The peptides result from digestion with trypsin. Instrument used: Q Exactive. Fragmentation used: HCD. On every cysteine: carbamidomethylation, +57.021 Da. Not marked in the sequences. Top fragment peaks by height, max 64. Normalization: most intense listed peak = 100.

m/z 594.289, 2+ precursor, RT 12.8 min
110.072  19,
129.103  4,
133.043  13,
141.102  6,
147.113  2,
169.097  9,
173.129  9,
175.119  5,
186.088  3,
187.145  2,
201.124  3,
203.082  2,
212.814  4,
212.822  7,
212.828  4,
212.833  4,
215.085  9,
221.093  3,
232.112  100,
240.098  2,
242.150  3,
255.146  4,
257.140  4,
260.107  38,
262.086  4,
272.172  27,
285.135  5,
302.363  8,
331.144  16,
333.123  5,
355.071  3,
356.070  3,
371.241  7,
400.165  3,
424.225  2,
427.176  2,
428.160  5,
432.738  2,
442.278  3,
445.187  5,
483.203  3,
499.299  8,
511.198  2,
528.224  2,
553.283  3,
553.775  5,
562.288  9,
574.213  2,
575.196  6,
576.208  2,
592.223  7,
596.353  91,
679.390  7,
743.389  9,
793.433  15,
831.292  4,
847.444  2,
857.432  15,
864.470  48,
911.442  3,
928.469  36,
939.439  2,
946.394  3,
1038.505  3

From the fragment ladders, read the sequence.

With a charge of 2+, the precursor at m/z 594.289 amounts to 1186.563 Da as a neutral molecule.

y ladder, read from the C-terminal end, beginning with water plus a proton (19.018):
y1 175.119: +156.101 = R
y2 272.172: +97.053 = P
y3 371.241: +99.069 = V
y4 442.278: +71.037 = A
y5 499.299: +57.021 = G
y6 596.353: +97.054 = P
y7 743.389: +147.036 = M(+15.99)
y8 857.432: +114.043 = N
y9 928.469: +71.037 = A
Last y -> MH+ (whole peptide): 259.10 = a gap (could be C(+57.02) + V, or M + Q, in either order)

b series (read from the N-terminus; start 1.007, a proton):
b2 260.107: +259.100 = a gap (could be C(+57.02) + V, or M + Q, in either order)
b3 331.144: +71.037 = A
b4 445.187: +114.043 = N
b5 592.223: +147.036 = M(+15.99)

These singly charged ions give only part of the sequence: [259.100]ANM[Oxidation]PGAVPR.

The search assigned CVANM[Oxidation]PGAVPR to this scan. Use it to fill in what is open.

C[Carbamidomethyl]V weighs 259.099, for the gap of 259.100.
Peptide mass: 1186.559 Da (calculated).

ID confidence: confident
What each peak is: 175.12 = y1 | 272.17 = y2 | 371.24 = y3 | 442.28 = y4 | 499.30 = y5 | 596.35 = y6 | 743.39 = y7 | 857.43 = y8 | 928.47 = y9 | 260.11 = b2 | 331.14 = b3 | 445.19 = b4 | 592.22 = b5 | 255.15 = y2-NH3 | 679.39 = y7-CH4SO | 793.43 = y8-CH4SO | 864.47 = y9-CH4SO | 911.44 = y9-NH3 | 427.18 = b4-H2O | 428.16 = b4-NH3 | 528.22 = b5-CH4SO | 574.21 = b5-H2O | 575.20 = b5-NH3 | 133.04 = a1 | 232.11 = a2 | 562.29 = parent-CH4SO 2+ | 186.09 = int(AN) | 262.09 = int(NM[Oxidation]) | 333.12 = int(ANM[Oxidation])